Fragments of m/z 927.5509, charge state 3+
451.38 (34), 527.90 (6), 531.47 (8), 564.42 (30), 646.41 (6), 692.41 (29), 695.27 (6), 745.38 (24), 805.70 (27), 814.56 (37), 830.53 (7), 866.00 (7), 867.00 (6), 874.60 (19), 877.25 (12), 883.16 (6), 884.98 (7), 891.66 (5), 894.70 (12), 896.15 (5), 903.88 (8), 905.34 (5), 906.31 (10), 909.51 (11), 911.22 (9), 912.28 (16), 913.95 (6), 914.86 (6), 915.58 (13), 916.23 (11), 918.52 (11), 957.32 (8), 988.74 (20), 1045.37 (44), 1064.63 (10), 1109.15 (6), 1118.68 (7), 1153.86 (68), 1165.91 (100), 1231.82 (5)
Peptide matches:
* (tmtpro)-LIDVPDPVPALDLGQQLQLK(tmtpro), secure
PTMs: a TMTpro tag on the N-terminus and a TMTpro tag on K20
Error: -1.3 ppm
Matched intensity: 69%
Backbone bonds with an ion: 10 of 19
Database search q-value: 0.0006
Neutral mass: 2779.631 Da
Interpreted peaks:
* 451.38 = y1
* 564.42 = y2
* 692.41 = y3
* 805.70 = y4
* 1118.68 = y7
* 1231.82 = y8
* 814.56 = y12²⁺
* 531.47 = b2
* 646.41 = b3
* 745.38 = b4
* 1153.86 = b8
* 988.74 = b16²⁺
* 1045.37 = b17²⁺
* 1109.15 = b18²⁺
* 1165.91 = b19²⁺
* 915.58 = y5-H2O or b15-H2O²⁺

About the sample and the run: The biological source of the sample is Homo sapiens. Conditions of this sample: material: cultured cells; health: pancreatic ductal adenocarcinoma (KRAS mutant); extract: total peptides (global proteome); multiplexed conditions: SCH772984 1 uM vs vehicle (DMSO), 1 h and 24 h; fraction: 15. Proteins were cut into peptides with trypsin. The spectra come from Orbitrap Fusion Lumos, and fragmentation was by CID. Expect fragment mass errors of up to 0.5 m/z.